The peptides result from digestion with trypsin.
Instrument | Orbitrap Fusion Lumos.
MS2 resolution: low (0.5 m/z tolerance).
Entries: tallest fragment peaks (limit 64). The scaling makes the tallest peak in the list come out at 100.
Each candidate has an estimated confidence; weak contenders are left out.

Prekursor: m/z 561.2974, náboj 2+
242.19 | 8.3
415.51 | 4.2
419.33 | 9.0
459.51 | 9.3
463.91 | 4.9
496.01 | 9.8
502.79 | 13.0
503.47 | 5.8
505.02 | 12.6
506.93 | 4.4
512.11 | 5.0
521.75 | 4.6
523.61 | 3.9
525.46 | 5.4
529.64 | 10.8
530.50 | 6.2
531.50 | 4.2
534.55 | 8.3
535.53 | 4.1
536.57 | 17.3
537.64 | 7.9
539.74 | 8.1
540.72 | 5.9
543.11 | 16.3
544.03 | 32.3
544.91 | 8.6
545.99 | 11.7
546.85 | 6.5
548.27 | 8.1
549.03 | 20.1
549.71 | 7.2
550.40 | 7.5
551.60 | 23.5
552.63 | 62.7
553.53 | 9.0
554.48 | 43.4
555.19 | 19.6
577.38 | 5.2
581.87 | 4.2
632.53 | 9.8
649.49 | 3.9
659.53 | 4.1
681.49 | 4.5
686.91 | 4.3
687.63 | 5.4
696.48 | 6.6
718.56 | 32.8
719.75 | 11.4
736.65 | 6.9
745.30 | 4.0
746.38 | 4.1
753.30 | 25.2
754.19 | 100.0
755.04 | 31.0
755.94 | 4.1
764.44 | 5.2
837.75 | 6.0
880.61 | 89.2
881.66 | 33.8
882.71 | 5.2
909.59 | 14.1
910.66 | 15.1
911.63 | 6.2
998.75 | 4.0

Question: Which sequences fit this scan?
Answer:
  IQGSSIELM(ox)K - 98%

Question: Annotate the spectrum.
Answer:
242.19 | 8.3 b2
415.51 | 4.2 unknown
419.33 | 9.0 unknown
459.51 | 9.3 unknown
463.91 | 4.9 unknown
496.01 | 9.8 unknown
502.79 | 13.0 unknown
503.47 | 5.8 unknown
505.02 | 12.6 y9^2
506.93 | 4.4 unknown
512.11 | 5.0 unknown
521.75 | 4.6 unknown
523.61 | 3.9 unknown
525.46 | 5.4 unknown
529.64 | 10.8 unknown
530.50 | 6.2 unknown
531.50 | 4.2 unknown
534.55 | 8.3 unknown
535.53 | 4.1 unknown
536.57 | 17.3 unknown
537.64 | 7.9 unknown
539.74 | 8.1 unknown
540.72 | 5.9 unknown
543.11 | 16.3 unknown
544.03 | 32.3 unknown
544.91 | 8.6 unknown
545.99 | 11.7 unknown
546.85 | 6.5 unknown
548.27 | 8.1 unknown
549.03 | 20.1 unknown
549.71 | 7.2 unknown
550.40 | 7.5 unknown
551.60 | 23.5 unknown
552.63 | 62.7 prec-18^2
553.53 | 9.0 unknown
554.48 | 43.4 unknown
555.19 | 19.6 unknown
577.38 | 5.2 unknown
581.87 | 4.2 unknown
632.53 | 9.8 unknown
649.49 | 3.9 y5
659.53 | 4.1 unknown
681.49 | 4.5 unknown
686.91 | 4.3 unknown
687.63 | 5.4 unknown
696.48 | 6.6 unknown
718.56 | 32.8 unknown
719.75 | 11.4 unknown
736.65 | 6.9 unknown
745.30 | 4.0 unknown
746.38 | 4.1 unknown
753.30 | 25.2 unknown
754.19 | 100.0 unknown
755.04 | 31.0 unknown
755.94 | 4.1 unknown
764.44 | 5.2 unknown
837.75 | 6.0 unknown
880.61 | 89.2 y8
881.66 | 33.8 y8 iso1
882.71 | 5.2 unknown
909.59 | 14.1 unknown
910.66 | 15.1 unknown
911.63 | 6.2 unknown
998.75 | 4.0 unknown

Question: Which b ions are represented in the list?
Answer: b2.